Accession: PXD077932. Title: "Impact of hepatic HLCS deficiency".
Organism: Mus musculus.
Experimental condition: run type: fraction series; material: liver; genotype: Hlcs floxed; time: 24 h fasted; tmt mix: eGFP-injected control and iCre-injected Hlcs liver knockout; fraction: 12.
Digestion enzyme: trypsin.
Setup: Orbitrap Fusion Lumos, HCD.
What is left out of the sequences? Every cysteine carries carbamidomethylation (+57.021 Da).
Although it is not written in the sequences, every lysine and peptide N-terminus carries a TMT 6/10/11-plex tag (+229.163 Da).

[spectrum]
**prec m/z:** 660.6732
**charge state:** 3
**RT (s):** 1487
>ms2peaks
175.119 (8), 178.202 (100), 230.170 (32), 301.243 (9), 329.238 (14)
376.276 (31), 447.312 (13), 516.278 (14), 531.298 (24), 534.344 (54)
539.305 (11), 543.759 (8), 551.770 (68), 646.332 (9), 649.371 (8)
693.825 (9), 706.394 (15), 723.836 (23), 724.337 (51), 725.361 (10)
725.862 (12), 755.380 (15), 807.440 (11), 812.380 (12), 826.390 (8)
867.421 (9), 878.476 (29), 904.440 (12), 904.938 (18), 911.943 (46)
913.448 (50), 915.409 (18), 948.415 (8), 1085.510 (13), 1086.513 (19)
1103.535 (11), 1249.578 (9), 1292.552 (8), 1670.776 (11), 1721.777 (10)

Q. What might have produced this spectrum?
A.
1. VSDREGNDATGDGTK (prob. 0.99)

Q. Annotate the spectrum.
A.
551.770 b8 2+
534.344 y3
230.170 whole tag
376.276 y1
878.476 y7
531.298 b3
723.836 b12 2+
706.394 y5
329.238 b1
1085.510 b8-NH3
725.862 y12 2+ iso1
807.440 y6
725.361 y12 2+
301.243 a1
826.390 y14 2+
649.371 y4

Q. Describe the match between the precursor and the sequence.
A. A theoretical m/z of 660.6727 puts the error at +0.8 ppm.

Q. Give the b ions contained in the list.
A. b1, b3, b8 and b12.

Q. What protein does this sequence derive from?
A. Asparagine--tRNA ligase, cytoplasmic (Nars1, Q8BP47), residues 19 to 33.